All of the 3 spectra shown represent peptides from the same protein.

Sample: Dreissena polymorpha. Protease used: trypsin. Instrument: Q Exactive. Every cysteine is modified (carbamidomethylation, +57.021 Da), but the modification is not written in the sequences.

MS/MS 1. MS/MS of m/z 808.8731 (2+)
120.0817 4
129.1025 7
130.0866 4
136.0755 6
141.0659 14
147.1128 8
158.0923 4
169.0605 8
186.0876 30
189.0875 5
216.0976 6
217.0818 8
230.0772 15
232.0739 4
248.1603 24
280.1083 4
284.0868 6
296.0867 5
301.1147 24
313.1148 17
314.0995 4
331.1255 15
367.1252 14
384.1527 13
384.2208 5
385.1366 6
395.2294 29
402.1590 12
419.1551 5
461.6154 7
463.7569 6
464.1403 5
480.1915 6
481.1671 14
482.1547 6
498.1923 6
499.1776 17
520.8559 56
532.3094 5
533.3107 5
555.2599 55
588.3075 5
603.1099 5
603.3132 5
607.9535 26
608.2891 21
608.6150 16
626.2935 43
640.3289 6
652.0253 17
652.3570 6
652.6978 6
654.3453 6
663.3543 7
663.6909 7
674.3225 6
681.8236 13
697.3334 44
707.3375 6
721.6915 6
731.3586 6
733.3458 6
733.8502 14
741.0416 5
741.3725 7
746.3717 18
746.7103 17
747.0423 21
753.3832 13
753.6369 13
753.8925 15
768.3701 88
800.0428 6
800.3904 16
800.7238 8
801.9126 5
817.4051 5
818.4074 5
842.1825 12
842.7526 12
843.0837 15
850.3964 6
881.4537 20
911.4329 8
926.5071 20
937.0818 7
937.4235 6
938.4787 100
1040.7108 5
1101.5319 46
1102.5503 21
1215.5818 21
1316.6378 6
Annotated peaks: y9 938.4787 | y7 768.3701 | y4 555.2599 | y10 1101.5319 | y6 697.3334 | y5 626.2935 | b2 186.0876 | y3 395.2294 | b3 301.1147 | y2 248.1603 | y11++ 608.2891 | y11 1215.5818 | y8 881.4537 | NDT-H2O internal 313.1148 | b5-NH3 499.1776 | NDT internal 331.1255 | ND internal 230.0772 | b4-H2O 384.1527 | b4 402.1590 | y1 147.1128 | DT internal 217.0818 | b2-NH3 169.0605 | y1-H2O 129.1025 | TN internal 216.0976 | b5-H2O 498.1923 | y12 1316.6378 | b3-NH3 284.0868 | Imm-Y 136.0755 | b4-NH3 385.1366 | ACFT internal 480.1915 | DT-CO internal 189.0875 | Imm-F 120.0817 | AC internal 232.0739 | a2 158.0923 | y1-NH3 130.0866
Likeliest peptide: ANDTNYGLAAACFTK (secure, 99%)

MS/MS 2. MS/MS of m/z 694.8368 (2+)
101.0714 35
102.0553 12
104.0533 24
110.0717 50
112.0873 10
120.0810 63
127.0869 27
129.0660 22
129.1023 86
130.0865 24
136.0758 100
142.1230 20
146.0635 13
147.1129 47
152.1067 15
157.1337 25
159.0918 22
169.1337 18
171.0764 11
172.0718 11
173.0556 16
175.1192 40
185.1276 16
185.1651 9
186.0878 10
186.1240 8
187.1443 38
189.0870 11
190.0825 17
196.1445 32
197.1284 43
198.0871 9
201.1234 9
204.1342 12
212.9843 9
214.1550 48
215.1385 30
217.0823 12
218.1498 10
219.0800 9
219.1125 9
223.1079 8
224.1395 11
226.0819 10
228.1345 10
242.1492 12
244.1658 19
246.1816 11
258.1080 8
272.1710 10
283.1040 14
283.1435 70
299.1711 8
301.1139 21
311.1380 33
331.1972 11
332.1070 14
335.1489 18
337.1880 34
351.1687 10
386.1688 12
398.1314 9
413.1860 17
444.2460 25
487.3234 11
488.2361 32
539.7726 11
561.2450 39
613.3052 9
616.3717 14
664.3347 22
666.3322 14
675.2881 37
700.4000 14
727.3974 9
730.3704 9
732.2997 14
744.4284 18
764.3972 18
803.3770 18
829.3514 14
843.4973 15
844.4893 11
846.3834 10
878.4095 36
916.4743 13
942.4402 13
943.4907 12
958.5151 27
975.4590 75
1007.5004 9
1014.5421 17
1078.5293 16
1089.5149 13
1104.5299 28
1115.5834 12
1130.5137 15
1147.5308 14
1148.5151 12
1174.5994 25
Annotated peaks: Imm-Y 136.0758 | y1-H2O 129.1023 | a2 283.1435 | Imm-F 120.0810 | y1 147.1129 | b2 311.1380 | y1-NH3 130.0865 | Imm-M 104.0533 | Imm-W 159.0918 | y7 764.3972 | y10-CH4SO 1014.5421 | y10 1078.5293 | y7-CH4SO 700.4000 | y2 204.1342 | y10++ 539.7726 | y3 351.1687 | y9 1007.5004 | y11++ 613.3052 | y2-H2O 186.1240
Likeliest peptide: YFAGWADKVM[+15.9949]GK (secure, 99%)

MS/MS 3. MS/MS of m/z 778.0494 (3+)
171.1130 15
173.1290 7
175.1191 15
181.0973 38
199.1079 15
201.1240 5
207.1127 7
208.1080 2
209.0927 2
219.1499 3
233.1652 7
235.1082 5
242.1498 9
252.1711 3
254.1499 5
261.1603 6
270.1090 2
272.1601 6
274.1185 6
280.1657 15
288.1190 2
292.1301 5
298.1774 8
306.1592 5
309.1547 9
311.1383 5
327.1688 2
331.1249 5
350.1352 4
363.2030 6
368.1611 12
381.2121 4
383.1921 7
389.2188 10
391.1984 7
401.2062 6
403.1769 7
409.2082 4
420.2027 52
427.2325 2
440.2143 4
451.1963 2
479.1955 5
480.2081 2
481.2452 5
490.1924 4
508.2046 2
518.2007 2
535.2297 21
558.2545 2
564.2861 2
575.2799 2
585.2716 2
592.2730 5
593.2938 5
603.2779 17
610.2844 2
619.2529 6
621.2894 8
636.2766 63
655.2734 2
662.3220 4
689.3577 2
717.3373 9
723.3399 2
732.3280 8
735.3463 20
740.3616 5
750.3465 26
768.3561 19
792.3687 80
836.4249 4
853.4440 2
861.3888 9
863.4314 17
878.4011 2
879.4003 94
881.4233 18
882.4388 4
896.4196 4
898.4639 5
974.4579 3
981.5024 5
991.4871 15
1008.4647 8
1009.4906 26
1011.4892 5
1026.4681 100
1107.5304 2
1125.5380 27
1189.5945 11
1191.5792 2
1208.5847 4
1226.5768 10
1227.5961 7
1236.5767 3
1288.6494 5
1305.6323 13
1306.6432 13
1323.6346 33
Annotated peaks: y9 1026.4681 | y8 879.4003 | y7 792.3687 | y5 636.2766 | y3 420.2027 | PT-H2O internal 181.0973 | y12 1323.6346 | y10 1125.5380 | b9 1009.4906 | b7-H2O 750.3465 | y4 535.2297 | y6 735.3463 | b7 768.3561 | b6-H2O 603.2779 | b8-H2O 863.4314 | y1 175.1191 | PT internal 199.1079 | PTV-H2O internal 280.1657 | b2 171.1130 | b9-H2O 991.4871 | y12-H2O 13C 1306.6432 | y12-H2O 1305.6323 | GYF internal 368.1611 | b11-H2O 1189.5945 | y11 1226.5768 | FIQ internal 389.2188 | QPT-H2O internal 309.1547 | y8-H2O 861.3888 | y6-H2O 717.3373 | IQ internal 242.1498 | b6 621.2894 | PTV internal 298.1774 | y9-H2O 1008.4647 | b4-H2O 383.1921 | FS-CO internal 207.1127 | y3-NH3 403.1769 | TV-CO internal 173.1290 | FI-CO internal 233.1652 | VFSG internal 391.1984 | b3 272.1601 | y5-NH3 619.2529 | b4 401.2062 | FI internal 261.1603 | FSG-H2O internal 274.1185 | YF internal 311.1383 | GYFI internal 481.2452 | TV internal 201.1240 | a6 593.2938 | a9 981.5024 | a7 740.3616 | FSG internal 292.1301 | b3-H2O 254.1499 | y2 306.1592 | FS internal 235.1082 | b12-H2O 1288.6494 | TDN internal 331.1249 | y11-H2O 1208.5847 | EGY internal 350.1352 | b5-H2O 440.2143 | y12++ 662.3220 | GTE-H2O internal 270.1090 | QPT internal 327.1688 | y10-H2O 1107.5304 | y4-NH3 518.2007 | GTE internal 288.1190
Likeliest peptide: LGTEGYFIQPTVFSGVTDNMR (secure, 99%)

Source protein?
Omega-crystallin (DPMN_143512, A0A9D4GGH5).

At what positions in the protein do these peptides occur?
YFAGWADKVMGK (127-138), LGTEGYFIQPTVFSGVTDNMR (370-390), ANDTNYGLAAACFTK (416-430).

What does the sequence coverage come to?
10% coverage, from 48 of 495 residues.